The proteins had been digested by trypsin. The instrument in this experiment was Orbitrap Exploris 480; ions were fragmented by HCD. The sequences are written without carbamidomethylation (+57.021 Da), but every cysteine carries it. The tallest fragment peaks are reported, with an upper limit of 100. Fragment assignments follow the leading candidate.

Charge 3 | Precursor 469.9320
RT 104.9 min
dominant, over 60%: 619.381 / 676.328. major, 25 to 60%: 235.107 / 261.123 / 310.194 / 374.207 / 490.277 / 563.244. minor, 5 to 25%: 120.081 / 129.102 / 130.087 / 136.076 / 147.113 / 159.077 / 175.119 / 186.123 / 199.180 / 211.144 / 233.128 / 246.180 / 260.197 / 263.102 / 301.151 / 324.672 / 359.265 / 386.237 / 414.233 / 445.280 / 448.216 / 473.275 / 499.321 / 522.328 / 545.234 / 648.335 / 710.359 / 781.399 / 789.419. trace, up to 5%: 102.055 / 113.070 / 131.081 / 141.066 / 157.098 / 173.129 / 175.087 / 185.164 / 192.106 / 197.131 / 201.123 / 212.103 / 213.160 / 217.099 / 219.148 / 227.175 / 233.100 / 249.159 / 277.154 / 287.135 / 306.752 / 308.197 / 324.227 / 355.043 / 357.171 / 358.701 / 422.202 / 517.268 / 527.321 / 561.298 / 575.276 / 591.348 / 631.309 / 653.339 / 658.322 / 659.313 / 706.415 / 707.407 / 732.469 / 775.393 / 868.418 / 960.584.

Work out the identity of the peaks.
{"147.113": "y1", "246.180": "y2", "359.265": "y3", "522.328": "y4", "619.381": "y5", "310.194": "y5^2+", "732.469": "y6", "960.584": "y8", "263.102": "b2", "448.216": "b4", "563.244": "b5", "676.328": "b6", "789.419": "b7", "129.102": "y1-H2O", "130.087": "y1-NH3", "545.234": "b5-H2O", "658.322": "b6-H2O", "235.107": "a2", "648.335": "a6", "185.164": "IV-CO internal", "186.123": "GK internal", "199.180": "II-CO internal", "211.144": "IP internal", "213.160": "IV internal", "227.175": "II internal", "233.128": "PY-CO internal", "249.159": "YI-CO internal", "261.123": "PY internal", "277.154": "YI internal", "301.151": "GKD internal", "324.227": "IIP internal", "374.207": "IPY internal", "414.233": "GKDI internal", "473.275": "PYIV internal", "120.081": "imm F", "136.076": "imm Y"}

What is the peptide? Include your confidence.
DFGKDIIPYIVK (confidence 0.99)